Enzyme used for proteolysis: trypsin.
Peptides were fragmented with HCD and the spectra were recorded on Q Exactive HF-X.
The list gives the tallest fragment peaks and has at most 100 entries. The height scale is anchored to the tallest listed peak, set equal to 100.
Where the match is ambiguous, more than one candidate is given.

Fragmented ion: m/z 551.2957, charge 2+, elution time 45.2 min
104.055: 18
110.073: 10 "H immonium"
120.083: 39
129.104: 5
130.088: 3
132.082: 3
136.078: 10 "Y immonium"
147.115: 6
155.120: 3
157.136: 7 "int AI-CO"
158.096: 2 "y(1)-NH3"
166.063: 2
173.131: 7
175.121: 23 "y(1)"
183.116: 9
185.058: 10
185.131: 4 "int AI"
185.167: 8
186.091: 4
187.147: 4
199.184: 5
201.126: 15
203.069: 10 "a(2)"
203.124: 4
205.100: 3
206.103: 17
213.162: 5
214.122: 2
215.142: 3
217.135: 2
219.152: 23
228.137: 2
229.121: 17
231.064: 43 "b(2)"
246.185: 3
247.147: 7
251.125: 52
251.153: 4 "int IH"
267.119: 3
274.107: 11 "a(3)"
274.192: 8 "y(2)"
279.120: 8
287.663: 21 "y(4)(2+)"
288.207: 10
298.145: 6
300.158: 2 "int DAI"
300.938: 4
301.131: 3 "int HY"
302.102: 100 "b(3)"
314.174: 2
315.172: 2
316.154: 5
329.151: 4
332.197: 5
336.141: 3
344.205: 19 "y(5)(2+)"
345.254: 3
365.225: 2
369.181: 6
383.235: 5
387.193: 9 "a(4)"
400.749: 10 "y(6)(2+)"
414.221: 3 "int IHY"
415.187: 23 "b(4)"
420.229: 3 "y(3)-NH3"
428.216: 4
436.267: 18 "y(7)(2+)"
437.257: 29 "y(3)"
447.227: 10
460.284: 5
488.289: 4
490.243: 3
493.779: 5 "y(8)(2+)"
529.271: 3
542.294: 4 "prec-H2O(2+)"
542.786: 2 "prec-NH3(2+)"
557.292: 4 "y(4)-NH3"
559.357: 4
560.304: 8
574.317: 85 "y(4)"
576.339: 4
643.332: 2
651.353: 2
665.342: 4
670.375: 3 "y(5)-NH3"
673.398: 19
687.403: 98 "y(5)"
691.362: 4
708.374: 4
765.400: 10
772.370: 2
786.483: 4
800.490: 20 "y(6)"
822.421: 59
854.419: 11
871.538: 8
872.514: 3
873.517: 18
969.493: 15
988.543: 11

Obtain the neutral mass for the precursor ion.
Mass (neutral) 1100.577 Da, computed as (m/z − 1.00728) × 2.

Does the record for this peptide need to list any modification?
No.

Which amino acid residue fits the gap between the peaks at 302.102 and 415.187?
The residue mass of leucine or isoleucine (L/I) is 113.084, which matches the gap of 113.085.

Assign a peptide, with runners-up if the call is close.
DDAIIHYVR, almost certain

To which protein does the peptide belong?
Cell shape-determining protein MreB (mreB, A0A2R8A132, Carnobacterium divergens), residues 185 to 193; number of other genes with the same peptide: 1.

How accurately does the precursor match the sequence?
The calculated m/z is 551.2880, so the error is +14.0 ppm.

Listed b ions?
b2, b3 and b4.

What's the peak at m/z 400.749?
mz=400.749; ion=y(6)(2+); description=the last 6 residues (IIHYVR), charge 2+